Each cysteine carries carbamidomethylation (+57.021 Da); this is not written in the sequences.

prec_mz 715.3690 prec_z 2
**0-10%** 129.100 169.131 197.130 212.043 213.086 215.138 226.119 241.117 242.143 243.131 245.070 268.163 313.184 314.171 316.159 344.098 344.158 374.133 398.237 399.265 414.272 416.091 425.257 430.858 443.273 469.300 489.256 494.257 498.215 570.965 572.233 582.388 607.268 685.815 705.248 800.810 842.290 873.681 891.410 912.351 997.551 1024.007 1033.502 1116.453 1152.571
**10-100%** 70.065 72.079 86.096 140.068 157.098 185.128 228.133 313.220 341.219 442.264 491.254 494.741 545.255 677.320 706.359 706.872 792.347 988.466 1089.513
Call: (+43.01)-LALTPVDADAASSR 90%
Mods: carbamylation on the N-terminus | Molecular formula: C59H100N18O23 | Precursor mass error: +1.8 ppm | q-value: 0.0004 | Protein: Small ribosomal subunit protein eS4 (rps4E, I3R7P7) | Protein positions: 104-117 | Protein's organism: Haloferax mediterranei | Observed mass: 1428.723 Da | Residues whose order the peaks leave open: A8-D9, A10-R14
Matched peaks: {"imm. P": 70.065, "imm. V": 72.079, "imm. L/I": 86.096, "a1": 129.100, "b1": 157.098, "internal AL": 185.128, "internal LT": 215.138, "b2": 228.133, "a3": 313.220, "b3": 341.219, "a4": 414.272, "b4": 442.264, "y5": 491.254, "y10^2": 494.741, "internal PVDAD": 498.215, "y11^2": 545.255, "y7": 677.320, "prec-18^2": 706.359, "y8": 792.347, "y9": 891.410, "y10": 988.466, "y11": 1089.513}

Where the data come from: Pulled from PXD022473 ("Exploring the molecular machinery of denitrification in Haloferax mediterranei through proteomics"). The sample comes from Haloferax mediterranei ATCC 33500. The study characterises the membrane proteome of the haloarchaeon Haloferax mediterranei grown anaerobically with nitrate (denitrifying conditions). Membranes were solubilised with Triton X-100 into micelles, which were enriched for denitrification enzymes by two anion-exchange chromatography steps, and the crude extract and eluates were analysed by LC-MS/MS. Sample details: strain: R-4 (ATCC 33500); material: membrane fraction (detergent micelles); genotype: wild type; treatment: anaerobic with 50 mM nitrate (denitrifying); time: 6 days anaerobic incubation; medium: 20% salt water with 0.5% yeast extract; extract: Triton X-100 solubilised membrane proteins; method: reversed-phase peptide LC, positive ESI QTOF, Auto MS/MS. enzyme=trypsin. Which fragmentation method? CID.